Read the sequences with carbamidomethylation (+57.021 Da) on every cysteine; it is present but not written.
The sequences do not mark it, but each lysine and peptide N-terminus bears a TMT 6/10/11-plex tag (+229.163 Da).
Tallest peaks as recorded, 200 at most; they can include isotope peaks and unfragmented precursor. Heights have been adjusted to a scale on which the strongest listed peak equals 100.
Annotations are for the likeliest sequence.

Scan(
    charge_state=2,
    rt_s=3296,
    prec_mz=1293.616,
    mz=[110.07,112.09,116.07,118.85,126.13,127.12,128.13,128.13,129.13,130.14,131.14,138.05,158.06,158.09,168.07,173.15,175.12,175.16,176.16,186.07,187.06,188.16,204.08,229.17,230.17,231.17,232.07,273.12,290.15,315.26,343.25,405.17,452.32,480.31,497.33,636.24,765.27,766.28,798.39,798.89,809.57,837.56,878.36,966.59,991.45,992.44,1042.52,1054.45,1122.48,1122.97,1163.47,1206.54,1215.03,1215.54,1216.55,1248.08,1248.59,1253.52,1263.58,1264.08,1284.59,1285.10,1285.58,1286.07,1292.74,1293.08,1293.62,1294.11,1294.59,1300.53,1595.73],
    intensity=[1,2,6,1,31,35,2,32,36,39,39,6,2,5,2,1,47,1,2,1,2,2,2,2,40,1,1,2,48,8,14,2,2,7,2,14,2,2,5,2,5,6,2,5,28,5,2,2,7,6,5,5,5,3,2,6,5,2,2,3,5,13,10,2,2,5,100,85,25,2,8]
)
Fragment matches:
mz,ion
175.12,y1
290.15,y2
405.17,y3
636.24,y5
765.27,y6
878.36,y7
991.45,y8
1163.47,y10
1300.53,y11
1122.48,y16^2
343.25,b1
480.31,b2
837.56,b3
966.59,b4
798.39,b9^2
1206.54,b16^2
158.09,y1-NH3
273.12,y2-NH3
315.26,a1
452.32,a2
809.57,a3
1284.59,parent-H2O^2
1285.10,parent-NH3^2
232.07,CA internal
110.07,immonium H
112.09,immonium R-NH3
230.17,intact tag
126.13,reporter
127.12,reporter
128.13,reporter
128.13,reporter
129.13,reporter
130.14,reporter
131.14,reporter
231.17,intact tag M+1
798.89,b9^2 M+1
1122.97,y16^2 M+1
Proposed sequence: IHKECCHGDLLECADDR (99%)
Mods: only the fixed ones
Elemental formula: C100[13C]8H174N30[15N]2O35S3
Matched intensity: 62%
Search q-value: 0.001
Protein match: Albumin (ALB, P49064)
Protein positions: 265-281
Protein's organism: Felis catus
Observed mass: 2585.217 Da
Order not fixed by the main ion series: G8-D9, C13-A14

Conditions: Species: Felis catus. Recorded for this sample: material: serum. Digestion enzyme: trypsin. Instrument | Q Exactive.